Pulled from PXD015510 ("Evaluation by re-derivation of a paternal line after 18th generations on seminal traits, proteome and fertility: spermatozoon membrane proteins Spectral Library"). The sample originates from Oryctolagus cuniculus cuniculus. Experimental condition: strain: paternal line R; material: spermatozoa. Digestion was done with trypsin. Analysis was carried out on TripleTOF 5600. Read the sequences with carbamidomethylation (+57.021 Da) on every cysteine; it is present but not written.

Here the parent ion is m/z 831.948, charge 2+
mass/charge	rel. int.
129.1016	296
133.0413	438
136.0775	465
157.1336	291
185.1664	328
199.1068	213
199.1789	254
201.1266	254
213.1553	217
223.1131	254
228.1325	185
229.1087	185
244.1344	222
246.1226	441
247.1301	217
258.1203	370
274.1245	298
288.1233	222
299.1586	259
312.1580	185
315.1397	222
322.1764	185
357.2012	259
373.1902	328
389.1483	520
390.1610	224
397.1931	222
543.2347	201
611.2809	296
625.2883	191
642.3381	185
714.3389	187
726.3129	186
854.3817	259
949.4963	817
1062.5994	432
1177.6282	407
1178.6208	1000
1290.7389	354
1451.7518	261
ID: VLCLDLGEQVLTFR 0.90
Mods: only the fixed ones
Elemental formula: C74H123N19O22S
Theoretical neutral mass: 1661.8811 Da
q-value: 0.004
Protein: Nucleoporin 210 like (NUP210L, G1T214)
Measured neutral mass: 1661.881 Da
Order not shown by the fragments: V1-C3, G7-R14
Fragment assignments: 949.4963 is y8, 133.0413 is Imm-C(cam), 1062.5994 is y9, 1177.6282 is y10, 185.1664 is a2, 373.1902 is b3